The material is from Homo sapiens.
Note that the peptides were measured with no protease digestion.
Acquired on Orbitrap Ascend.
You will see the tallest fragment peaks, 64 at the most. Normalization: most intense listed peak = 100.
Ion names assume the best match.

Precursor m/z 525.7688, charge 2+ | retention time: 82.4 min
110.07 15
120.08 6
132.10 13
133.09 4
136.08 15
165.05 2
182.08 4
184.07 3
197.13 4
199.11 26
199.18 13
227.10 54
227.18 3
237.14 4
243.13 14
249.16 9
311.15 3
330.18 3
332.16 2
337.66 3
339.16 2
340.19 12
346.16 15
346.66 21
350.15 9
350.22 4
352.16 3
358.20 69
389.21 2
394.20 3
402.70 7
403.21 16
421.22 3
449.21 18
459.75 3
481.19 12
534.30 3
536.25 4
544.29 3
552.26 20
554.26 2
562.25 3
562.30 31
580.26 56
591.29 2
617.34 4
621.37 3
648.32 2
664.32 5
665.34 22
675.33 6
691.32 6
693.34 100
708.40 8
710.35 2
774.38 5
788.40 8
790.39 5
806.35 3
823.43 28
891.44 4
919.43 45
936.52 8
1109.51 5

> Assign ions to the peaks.
- Imm-H, 110.07
- y1, 132.10
- int PE-CO, 199.11
- int PE, 227.10
- int HV, 237.14
- y2-H2O, 243.13
- y3-H2O, 340.19
- int PDH, 350.15
- int HVI, 350.22
- int DHV, 352.16
- y3, 358.20
- int PDHV, 449.21
- b4, 481.19
- a5, 552.26
- b5-H2O, 562.25
- int PDHVI, 562.30
- b5, 580.26
- a6, 665.34
- b6-H2O, 675.33
- b6, 693.34
- b7, 790.39
- a8, 891.44
- b8, 919.43

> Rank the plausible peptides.
- MPDHVIPEI	98%
Another precursor seems to contribute: ILDSGIYRI (2+, m/z 525.30): b2 227.18, y5 621.37, y6 708.40, y7 823.43, y8 936.52